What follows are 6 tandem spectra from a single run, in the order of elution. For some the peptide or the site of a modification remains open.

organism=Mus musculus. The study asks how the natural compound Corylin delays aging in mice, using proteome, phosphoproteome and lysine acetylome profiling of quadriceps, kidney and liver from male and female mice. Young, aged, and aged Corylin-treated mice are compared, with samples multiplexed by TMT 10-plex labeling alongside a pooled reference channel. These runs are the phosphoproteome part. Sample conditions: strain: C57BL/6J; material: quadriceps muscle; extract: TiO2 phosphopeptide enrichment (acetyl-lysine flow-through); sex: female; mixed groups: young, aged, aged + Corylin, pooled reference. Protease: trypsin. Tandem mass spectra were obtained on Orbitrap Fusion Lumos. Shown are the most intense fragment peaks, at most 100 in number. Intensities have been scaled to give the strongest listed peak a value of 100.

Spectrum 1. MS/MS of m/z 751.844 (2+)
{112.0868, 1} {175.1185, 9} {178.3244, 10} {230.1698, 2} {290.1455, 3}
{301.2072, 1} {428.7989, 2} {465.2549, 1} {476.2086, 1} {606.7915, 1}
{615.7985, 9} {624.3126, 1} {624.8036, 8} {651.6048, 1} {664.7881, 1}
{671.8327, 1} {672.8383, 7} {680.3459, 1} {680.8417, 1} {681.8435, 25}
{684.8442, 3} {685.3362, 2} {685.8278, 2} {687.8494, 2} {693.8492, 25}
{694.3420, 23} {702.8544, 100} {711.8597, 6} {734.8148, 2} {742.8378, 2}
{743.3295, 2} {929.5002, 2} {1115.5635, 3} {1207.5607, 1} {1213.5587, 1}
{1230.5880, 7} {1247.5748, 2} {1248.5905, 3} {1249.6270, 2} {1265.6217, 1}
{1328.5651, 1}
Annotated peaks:
175.1185: y1 +R
290.1455: y2 +D
476.2086: y4 +GE
301.2072: b1 +[TMT6plex]-A
1328.5651: b11
664.7881: b11(2+)
929.5002: b8-H3PO4
465.2549: b8-H3PO4(2+)
1115.5635: b10-H3PO4
1230.5880: b11-H3PO4
615.7985: b11-H3PO4(2+)
702.8544: prec-H3PO4(2+)
742.8378: prec-H2O(2+)
743.3295: prec-NH3(2+)
112.0868: imm(R-NH3)
230.1698: cleaved tag
Possible peptides:
1) [TMT6plex]-ASSATRGS[Phospho]GEDR (35%)
2) [TMT6plex]-AS[Phospho]SATRGSGEDR (25%)
3) [TMT6plex]-ASS[Phospho]ATRGSGEDR (20%)
4) [TMT6plex]-ASSAT[Phospho]RGSGEDR (15%)
Same sequence; the site is what is uncertain.

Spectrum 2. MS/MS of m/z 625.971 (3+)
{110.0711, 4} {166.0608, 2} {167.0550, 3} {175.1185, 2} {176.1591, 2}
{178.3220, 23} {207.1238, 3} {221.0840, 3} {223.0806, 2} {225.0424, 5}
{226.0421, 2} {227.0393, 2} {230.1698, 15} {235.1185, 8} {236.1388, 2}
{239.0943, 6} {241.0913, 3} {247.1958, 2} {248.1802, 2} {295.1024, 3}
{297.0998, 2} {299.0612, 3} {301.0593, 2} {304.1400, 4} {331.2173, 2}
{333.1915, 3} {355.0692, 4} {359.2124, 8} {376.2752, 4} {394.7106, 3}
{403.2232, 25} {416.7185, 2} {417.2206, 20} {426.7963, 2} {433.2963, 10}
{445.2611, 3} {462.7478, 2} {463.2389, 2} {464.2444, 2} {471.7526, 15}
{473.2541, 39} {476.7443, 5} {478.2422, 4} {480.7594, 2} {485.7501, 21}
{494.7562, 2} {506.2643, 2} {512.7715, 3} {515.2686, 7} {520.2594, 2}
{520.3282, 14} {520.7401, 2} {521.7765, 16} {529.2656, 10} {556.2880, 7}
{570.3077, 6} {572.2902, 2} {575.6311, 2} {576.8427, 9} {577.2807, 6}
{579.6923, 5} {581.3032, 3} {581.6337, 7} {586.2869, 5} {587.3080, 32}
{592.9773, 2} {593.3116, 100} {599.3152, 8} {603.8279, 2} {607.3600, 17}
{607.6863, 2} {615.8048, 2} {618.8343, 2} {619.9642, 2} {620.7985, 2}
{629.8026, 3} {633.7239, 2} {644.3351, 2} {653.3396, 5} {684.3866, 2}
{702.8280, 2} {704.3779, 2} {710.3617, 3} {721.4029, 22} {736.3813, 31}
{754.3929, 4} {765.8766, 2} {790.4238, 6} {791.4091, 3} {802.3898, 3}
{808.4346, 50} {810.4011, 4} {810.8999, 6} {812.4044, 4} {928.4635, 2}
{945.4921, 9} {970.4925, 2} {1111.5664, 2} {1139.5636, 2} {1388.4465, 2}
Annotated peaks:
376.2752: y1 +K[TMT6plex]
433.2963: y2 +G
520.3282: y3 +S
607.3600: y4 +S
721.4029: y5 +N
808.4346: y6 +S
945.4921: y7 +H
521.7765: y8(2+) +P
359.2124: b1 +[TMT6plex]-E
473.2541: b2 +N
570.3077: b3 +P
704.3779: y5-NH3
790.4238: y6-H2O
791.4091: y6-NH3
928.4635: y7-NH3
464.2444: y7-H2O(2+)
512.7715: y8-H2O(2+)
1111.5664: y9-H3PO4
556.2880: y9-H3PO4(2+)
653.3396: y11-H3PO4(2+)
710.3617: y12-H3PO4(2+)
736.3813: b5-H3PO4
970.4925: b7-H3PO4
485.7501: b7-H3PO4(2+)
529.2656: b8-H3PO4(2+)
586.2869: b9-H3PO4(2+)
629.8026: b10-H3PO4(2+)
331.2173: a1
445.2611: a2
593.3116: prec-H3PO4(3+)
619.9642: prec-H2O(3+)
207.1238: int. PH-CO
235.1185: int. PH
110.0711: imm(H)
230.1698: cleaved tag
Possible peptides:
1) [TMT6plex]-ENPPS[Phospho]PHSNSSGK[TMT6plex] (99%)
Theoretical neutral mass: 1874.8930 Da
Explained intensity: 60%
Cleavages seen: 11 of 12

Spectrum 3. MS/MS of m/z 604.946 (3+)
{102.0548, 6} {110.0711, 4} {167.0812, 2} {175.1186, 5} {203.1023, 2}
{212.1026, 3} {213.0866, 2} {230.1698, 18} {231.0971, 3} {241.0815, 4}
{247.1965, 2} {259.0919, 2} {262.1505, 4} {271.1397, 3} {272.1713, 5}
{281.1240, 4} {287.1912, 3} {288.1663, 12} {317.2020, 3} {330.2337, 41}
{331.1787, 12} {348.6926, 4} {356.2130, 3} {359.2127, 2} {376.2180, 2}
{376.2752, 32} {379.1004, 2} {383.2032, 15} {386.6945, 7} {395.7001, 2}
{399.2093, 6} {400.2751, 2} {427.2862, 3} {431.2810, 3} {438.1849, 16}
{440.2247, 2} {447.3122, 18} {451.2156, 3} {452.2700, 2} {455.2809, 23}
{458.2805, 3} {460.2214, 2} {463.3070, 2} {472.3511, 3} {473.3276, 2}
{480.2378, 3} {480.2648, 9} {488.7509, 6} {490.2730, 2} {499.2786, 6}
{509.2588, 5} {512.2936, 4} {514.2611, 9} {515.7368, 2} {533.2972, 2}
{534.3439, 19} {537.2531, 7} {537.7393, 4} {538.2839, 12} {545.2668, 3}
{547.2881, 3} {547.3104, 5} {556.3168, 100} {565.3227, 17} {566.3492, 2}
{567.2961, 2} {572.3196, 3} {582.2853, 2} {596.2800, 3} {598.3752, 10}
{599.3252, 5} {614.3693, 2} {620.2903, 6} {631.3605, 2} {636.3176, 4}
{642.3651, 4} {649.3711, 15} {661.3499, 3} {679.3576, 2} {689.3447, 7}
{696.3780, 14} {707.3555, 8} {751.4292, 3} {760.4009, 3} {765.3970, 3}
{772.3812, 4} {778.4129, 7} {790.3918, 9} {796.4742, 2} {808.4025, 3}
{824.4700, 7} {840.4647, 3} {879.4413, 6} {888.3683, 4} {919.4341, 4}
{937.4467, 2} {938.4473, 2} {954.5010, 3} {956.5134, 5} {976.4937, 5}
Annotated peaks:
376.2752: y1 +K[TMT6plex]
447.3122: y2 +A
534.3439: y3 +S
649.3711: y4 +D
778.4129: y5 +E
317.2020: b1 +[TMT6plex]-S
480.2648: b2 +Y
567.2961: b3 +S
631.3605: y4-H2O
760.4009: y5-H2O
636.3176: b4-H3PO4
707.3555: b5-H3PO4
808.4025: b6-H3PO4
888.3683: b6-H2O
937.4467: b7-H3PO4
452.2700: a2
102.0548: imm(E)
230.1698: cleaved tag
938.4473: b7-H3PO4 M+1
Possible peptides:
1) [TMT6plex]-SYSS[Phospho]ATEEDSAK[TMT6plex] (90%)
Theoretical neutral mass: 1811.8232 Da
Explained intensity: 23%
Cleavages seen: 8 of 11

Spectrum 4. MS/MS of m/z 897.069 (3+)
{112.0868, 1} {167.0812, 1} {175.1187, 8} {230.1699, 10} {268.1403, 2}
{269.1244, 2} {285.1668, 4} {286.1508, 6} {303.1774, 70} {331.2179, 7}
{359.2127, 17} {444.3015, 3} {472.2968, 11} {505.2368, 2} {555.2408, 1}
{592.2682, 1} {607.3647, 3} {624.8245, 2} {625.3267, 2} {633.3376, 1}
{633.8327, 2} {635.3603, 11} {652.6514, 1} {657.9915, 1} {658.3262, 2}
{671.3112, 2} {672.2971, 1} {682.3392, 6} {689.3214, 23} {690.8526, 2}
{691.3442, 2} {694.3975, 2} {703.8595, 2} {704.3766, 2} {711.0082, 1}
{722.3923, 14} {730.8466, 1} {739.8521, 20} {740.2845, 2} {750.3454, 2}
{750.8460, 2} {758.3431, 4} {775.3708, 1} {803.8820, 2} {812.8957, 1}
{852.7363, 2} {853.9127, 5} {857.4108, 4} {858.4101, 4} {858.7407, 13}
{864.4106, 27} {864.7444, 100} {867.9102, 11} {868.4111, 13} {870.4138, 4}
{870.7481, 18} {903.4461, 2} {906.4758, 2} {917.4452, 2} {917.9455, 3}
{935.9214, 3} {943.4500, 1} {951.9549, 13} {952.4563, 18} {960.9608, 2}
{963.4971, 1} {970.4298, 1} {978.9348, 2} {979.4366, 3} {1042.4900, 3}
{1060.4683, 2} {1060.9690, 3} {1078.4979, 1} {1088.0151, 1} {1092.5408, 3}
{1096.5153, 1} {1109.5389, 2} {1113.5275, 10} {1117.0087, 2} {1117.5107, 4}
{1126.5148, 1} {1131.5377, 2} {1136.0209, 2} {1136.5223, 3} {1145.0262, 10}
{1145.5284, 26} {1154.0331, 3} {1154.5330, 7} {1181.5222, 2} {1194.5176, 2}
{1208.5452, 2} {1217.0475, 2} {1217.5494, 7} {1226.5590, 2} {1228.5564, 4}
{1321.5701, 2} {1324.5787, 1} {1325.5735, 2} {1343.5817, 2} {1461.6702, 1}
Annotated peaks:
175.1187: y1 +R
303.1774: y2 +Q
505.2368: y4 +SD
592.2682: y5 +S
689.3214: y6 +P
359.2127: b1 +[TMT6plex]-E
472.2968: b2 +L
635.3603: b3 +Y
722.3923: b4 +S
906.4758: b6 +PS
963.4971: b7 +G
1092.5408: b8 +E
624.8245: b9(2+) +R
682.3392: b10(2+) +D
739.8521: b11(2+) +D
775.3708: b12(2+) +A
803.8820: b13(2+) +G
867.9102: b14(2+) +Q
917.4452: b15(2+) +V
285.1668: y2-H2O
286.1508: y2-NH3
671.3112: y6-H2O
672.2971: y6-NH3
758.3431: y7-H3PO4
857.4108: y8-H3PO4
1042.4900: y10-H3PO4
1113.5275: y11-H3PO4
1228.5564: y12-H3PO4
1343.5817: y13-H3PO4
750.3454: y14-H3PO4(2+)
978.9348: y19-H3PO4(2+)
1060.4683: y20-H3PO4(2+)
1117.0087: y21-H3PO4(2+)
704.3766: b4-H2O
1461.6702: b11-NH3
730.8466: b11-H2O(2+)
951.9549: b16-H3PO4(2+)
1145.0262: b20-H3PO4(2+)
331.2179: a1
444.3015: a2
607.3647: a3
694.3975: a4
864.4106: prec-H3PO4(3+)
112.0868: imm(R-NH3)
230.1699: cleaved tag
625.3267: b9(2+) M+1
750.8460: y14-H3PO4(2+) M+1
868.4111: b14(2+) M+1
917.9455: b15(2+) M+1
952.4563: b16-H3PO4(2+) M+1
979.4366: y19-H3PO4(2+) M+1
1060.9690: y20-H3PO4(2+) M+1
1117.5107: y21-H3PO4(2+) M+1
1145.5284: b20-H3PO4(2+) M+1
Possible peptides:
1) [TMT6plex]-ELYSPSGERDDAGQVS[Phospho]PSSDQR (99%)
Theoretical neutral mass: 2688.1867 Da
Explained intensity: 64%
Cleavages seen: 19 of 21

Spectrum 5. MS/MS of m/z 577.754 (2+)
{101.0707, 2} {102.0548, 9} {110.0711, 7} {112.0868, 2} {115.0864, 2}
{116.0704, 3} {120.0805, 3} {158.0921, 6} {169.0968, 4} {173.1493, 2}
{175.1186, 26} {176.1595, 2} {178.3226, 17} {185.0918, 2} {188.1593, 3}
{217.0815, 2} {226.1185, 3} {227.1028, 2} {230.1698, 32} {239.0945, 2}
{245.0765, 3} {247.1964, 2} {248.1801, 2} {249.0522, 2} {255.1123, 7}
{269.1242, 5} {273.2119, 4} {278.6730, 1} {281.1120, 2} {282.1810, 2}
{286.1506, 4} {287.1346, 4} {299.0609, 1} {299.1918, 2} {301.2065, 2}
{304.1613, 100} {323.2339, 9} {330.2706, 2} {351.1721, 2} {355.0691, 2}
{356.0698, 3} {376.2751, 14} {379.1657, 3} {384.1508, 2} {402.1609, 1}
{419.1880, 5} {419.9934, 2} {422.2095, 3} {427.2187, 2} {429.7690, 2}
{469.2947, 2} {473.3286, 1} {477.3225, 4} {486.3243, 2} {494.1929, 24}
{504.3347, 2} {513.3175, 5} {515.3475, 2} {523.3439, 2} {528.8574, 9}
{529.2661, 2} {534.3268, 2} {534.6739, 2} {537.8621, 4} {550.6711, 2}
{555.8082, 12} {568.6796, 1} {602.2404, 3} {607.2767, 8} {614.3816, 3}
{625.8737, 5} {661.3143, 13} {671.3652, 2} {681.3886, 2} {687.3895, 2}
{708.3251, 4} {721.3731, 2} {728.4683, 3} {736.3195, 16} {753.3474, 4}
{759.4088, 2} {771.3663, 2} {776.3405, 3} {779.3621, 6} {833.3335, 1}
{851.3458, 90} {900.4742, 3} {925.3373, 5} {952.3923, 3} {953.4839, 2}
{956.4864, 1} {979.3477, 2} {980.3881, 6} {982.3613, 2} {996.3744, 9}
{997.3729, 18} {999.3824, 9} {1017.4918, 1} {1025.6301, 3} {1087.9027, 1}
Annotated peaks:
175.1186: y1 +R
304.1613: y2 +E
419.1880: y3 +D
661.3143: y5 +LE
776.3405: y6 +D
379.1657: b1 +[TMT6plex]-C[Methylthio]
494.1929: b2 +D
607.2767: b3 +L
736.3195: b4 +E
851.3458: b5 +D
980.3881: b6 +E
158.0921: y1-NH3
286.1506: y2-H2O
287.1346: y2-NH3
402.1609: y3-NH3
833.3335: b5-H2O
351.1721: a1
708.3251: a4
952.3923: a6
217.0815: int. ED-CO
245.0765: int. ED
102.0548: imm(E)
112.0868: imm(R-NH3)
230.1698: cleaved tag
Possible peptides:
1) [TMT6plex]-C[Methylthio]DLEDER (99%)
Theoretical neutral mass: 1153.4946 Da
Explained intensity: 58%
Cleavages seen: 6 of 6

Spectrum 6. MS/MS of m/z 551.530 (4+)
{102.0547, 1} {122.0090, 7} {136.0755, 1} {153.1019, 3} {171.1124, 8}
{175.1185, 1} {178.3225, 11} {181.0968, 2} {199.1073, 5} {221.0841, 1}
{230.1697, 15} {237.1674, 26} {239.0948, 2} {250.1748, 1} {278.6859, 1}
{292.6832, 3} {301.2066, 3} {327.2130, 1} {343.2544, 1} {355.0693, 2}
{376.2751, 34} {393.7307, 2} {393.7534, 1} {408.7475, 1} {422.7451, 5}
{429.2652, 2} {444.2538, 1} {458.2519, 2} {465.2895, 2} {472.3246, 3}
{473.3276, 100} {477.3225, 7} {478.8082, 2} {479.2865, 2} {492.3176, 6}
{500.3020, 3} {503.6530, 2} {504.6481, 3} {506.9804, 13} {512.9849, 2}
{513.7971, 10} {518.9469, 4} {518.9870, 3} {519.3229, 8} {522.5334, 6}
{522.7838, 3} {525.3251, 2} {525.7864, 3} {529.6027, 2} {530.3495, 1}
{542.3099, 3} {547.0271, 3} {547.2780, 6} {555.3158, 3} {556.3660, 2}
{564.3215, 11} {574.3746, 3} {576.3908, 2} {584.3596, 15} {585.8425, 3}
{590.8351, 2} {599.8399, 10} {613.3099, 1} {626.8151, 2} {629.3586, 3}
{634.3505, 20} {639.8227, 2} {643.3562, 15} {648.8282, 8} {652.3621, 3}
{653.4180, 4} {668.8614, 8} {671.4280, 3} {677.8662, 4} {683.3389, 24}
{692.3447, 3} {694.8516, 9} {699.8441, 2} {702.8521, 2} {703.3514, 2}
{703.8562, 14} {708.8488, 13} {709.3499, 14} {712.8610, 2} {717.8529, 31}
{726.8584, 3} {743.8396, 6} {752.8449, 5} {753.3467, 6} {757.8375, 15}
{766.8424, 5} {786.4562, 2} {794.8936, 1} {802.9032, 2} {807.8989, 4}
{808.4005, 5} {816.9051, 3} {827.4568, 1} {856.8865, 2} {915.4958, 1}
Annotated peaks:
376.2751: y1 +K[TMT6plex]
473.3276: y2 +P
237.1674: y2(2+)
574.3746: y3 +T
671.4280: y4 +P
301.2066: b1 +[TMT6plex]-A
429.2652: b2 +Q
500.3020: b3 +A
422.7451: b6(2+) +TSR
479.2865: b7(2+) +L
613.3099: b9(2+) +S[Phospho]T
648.8282: b10(2+) +A
692.3447: b11(2+) +S
766.8424: b12(2+) +C[Methylthio]
556.3660: y3-H2O
278.6859: y3-H2O(2+)
653.4180: y4-H2O
327.2130: y4-H2O(2+)
827.4568: b6-NH3
513.7971: b8-H3PO4(2+)
564.3215: b9-H3PO4(2+)
599.8399: b10-H3PO4(2+)
639.8227: b10-H2O(2+)
643.3562: b11-H3PO4(2+)
683.3389: b11-H2O(2+)
717.8529: b12-H3PO4(2+)
757.8375: b12-H2O(2+)
816.9051: b14-H3PO4(2+)
856.8865: b14-H2O(2+)
547.0271: prec-H2O(4+)
547.2780: prec-NH3(4+)
171.1124: int. PT-CO
181.0968: int. PT-H2O
199.1073: int. PT
230.1697: cleaved tag
Possible peptides:
1) [TMT6plex]-AQATSRLS[Phospho]TASC[Methylthio]PTPK[TMT6plex] (95%)
Theoretical neutral mass: 2202.0944 Da
Explained intensity: 58%
Cleavages seen: 12 of 15